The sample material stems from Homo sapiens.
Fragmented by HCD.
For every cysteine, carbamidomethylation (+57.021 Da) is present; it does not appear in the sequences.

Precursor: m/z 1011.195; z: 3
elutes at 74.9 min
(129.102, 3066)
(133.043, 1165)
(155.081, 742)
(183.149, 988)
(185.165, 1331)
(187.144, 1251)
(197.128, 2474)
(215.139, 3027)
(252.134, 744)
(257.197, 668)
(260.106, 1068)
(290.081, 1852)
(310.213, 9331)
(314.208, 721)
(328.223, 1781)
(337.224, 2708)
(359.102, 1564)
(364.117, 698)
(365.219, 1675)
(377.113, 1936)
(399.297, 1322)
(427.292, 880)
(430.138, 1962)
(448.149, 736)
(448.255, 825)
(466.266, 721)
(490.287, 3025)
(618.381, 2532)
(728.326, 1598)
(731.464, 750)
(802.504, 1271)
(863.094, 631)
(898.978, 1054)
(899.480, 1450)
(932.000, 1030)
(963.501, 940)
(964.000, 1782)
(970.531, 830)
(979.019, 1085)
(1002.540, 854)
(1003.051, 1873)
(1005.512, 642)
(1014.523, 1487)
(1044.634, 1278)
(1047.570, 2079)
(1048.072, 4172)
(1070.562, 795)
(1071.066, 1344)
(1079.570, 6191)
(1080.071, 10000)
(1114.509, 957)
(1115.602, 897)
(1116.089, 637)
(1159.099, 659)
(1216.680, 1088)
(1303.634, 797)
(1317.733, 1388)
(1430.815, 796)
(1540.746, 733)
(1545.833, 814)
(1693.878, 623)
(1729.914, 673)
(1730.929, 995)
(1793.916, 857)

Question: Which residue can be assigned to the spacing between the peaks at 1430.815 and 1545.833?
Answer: That is a gap of 115.018, so it matches aspartate (D) (residue mass 115.027).

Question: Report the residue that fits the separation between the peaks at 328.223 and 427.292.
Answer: The residue mass of valine (V) is 99.068, which matches the gap of 99.069.

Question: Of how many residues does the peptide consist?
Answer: Length: 28 residues.

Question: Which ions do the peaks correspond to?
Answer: 490.287 y4, 618.381 y5, 731.464 y6, 802.504 y7, 1044.634 y9, 1216.680 y11, 1317.733 y12, 1430.815 y13, 1545.833 y14, 1793.916 y16, 1002.540 y18++, 1079.570 y20++, 215.139 b2, 328.223 b3, 427.292 b4, 1729.914 y16-CH4SO, 970.531 y18-CH4SO++, 1047.570 y20-CH4SO++, 1070.562 y20-H2O++, 1071.066 y20-NH3++, 197.128 b2-H2O, 310.213 b3-H2O, 187.144 a2, 399.297 a4, 1005.512 prec-NH3+++, 155.081 PG internal, 252.134 PGP internal, 257.197 KK internal, 260.106 VC internal, 290.081 CE internal, 314.208 TLV internal, 359.102 CES-H2O internal, 364.117 TM(ox)D internal, 365.219 PGPI internal, 377.113 CES internal, 448.149 CESA internal, 466.266 PGPIT internal, 133.043 immonium C(cam), 1048.072 y20-CH4SO++ M+1, 1080.071 y20++ M+1, 1730.929 y16-CH4SO M+1

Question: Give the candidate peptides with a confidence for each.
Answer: LTLVCESAPGPITM(ox)DLTGDLEALKKETI (0.99)

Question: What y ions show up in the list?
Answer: y4, y5, y6, y7, y9, y11, y12, y13, y14, y16, y18 and y20.